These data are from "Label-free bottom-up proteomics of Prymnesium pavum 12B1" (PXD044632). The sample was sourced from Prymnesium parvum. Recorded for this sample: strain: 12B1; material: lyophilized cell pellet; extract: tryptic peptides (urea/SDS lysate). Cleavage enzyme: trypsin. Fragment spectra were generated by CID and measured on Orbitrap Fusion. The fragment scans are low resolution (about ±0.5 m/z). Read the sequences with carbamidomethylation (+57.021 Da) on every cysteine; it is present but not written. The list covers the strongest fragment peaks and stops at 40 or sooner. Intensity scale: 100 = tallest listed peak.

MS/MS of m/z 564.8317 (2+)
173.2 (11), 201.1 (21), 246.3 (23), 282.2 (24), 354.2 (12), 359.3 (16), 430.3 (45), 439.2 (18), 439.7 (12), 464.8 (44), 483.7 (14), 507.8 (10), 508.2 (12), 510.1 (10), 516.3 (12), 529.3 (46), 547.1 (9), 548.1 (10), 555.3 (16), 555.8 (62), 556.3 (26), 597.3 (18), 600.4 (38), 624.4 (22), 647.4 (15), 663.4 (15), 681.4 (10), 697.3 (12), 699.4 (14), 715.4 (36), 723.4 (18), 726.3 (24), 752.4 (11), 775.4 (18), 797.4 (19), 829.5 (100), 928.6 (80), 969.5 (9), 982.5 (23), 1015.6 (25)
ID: LSVNDAVALVK
Probability: 99%
PTMs: none
Molecular formula: C50H89N13O16
Theoretical neutral mass: 1127.6550 Da
Mass error: -5.5 ppm
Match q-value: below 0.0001
From protein: Calx-beta domain-containing protein (AB1Y20_022527, A0AB34JHG7)
Species: Prymnesium parvum
Measured neutral mass: 1127.649 Da
Residues the ladder does not order: none
Marked peaks: 246.3 [y2], 359.3 [y3], 430.3 [y4], 529.3 [y5], 600.4 [y6], 715.4 [y7], 829.5 [y8], 928.6 [y9], 464.8 [y9^2], 1015.6 [y10], 201.1 [b2], 699.4 [b7], 982.5 [b10], 282.2 [b3-H2O], 681.4 [b7-H2O], 752.4 [b8-H2O], 173.2 [a2], 555.8 [p-H2O^2]